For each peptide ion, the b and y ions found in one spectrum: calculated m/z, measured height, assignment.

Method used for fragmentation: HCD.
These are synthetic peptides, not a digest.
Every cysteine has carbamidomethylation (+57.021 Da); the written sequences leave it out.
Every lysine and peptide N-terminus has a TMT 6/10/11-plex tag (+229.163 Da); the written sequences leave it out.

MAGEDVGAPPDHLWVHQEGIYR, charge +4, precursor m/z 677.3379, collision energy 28
175.119 3 y1
361.211 2 b1
432.248 5 b2
451.728 5 y7++
489.269 3 b3
508.288 4 y4
518.260 2 y12+++
582.962 98 y14+++
606.641 3 y15+++
618.312 9 b4
625.648 6 y16+++
637.330 2 y5
650.844 2 y10++
658.671 6 y17+++
719.373 6 y11++
733.339 66 b5
765.389 6 y6
776.886 5 y12++
825.413 22 y13++
832.407 8 b6
873.939 100 y14++
889.429 29 b7
902.448 5 y7
902.948 2 b15++
909.458 6 y15++
937.968 27 y16++
960.466 35 b8
1001.516 4 y8
1187.596 3 y9

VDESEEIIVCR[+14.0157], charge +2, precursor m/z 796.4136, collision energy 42
189.135 89 y1
329.239 31 b1
349.165 14 y2
444.266 68 b2
448.234 9 y3
561.318 7 y4
573.308 25 b3
660.340 19 b4
674.402 15 y5
789.383 44 b5
803.444 8 y6
918.425 100 b6
932.487 2 y7
1019.519 9 y8
1031.509 31 b7
1144.594 8 b8
1148.562 12 y9
1263.589 7 y10

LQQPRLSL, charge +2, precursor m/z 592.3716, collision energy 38
132.102 7 y1
219.134 24 y2
343.254 37 b1
426.766 65 b5++
471.313 41 b2
483.308 9 b6++
526.824 21 b7++
585.372 32 y5
599.371 100 b3
696.424 6 b4
713.430 20 y6
841.489 38 y7